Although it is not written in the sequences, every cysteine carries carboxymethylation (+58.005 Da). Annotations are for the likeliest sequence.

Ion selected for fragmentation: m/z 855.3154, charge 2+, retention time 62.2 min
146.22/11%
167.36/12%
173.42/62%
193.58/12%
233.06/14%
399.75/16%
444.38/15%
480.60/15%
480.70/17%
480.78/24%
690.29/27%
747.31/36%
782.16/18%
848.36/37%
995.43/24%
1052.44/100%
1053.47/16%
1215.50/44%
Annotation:
  690.29 y5
  747.31 y6
  848.36 y7
  995.43 y8
  1052.44 y9
  1215.50 y10
  233.06 b2
ID: CACTYGFTGPQCER
Conf.: high, 99%
Elemental formula: C69H100N18O27S3; Monoisotopic mass: 1708.6167 Da; Precursor mass error: -0.3 ppm; Share of listed intensity explained: 56%; Bonds covered: 7 of 13; Species: Homo sapiens; Neutral mass: 1708.616 Da

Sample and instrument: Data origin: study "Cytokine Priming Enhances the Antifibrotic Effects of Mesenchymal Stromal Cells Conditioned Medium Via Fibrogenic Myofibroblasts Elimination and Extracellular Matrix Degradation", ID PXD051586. Organism: Homo sapiens. Conditioned medium concentrated on 3 kDa filters, protein quantified by Bradford, trypsin digestion; label-free LC-MS/MS on Ultimate 3000 HPLC with Orbitrap Fusion; Mascot search against human SwissProt. The sample: strain: adipose-derived mesenchymal stromal cells; material: conditioned medium; treatment: none (resting); extract: proteins retained on 3 kDa filter. Digestion protease: trypsin. Measurements were performed with Orbitrap Fusion as the instrument.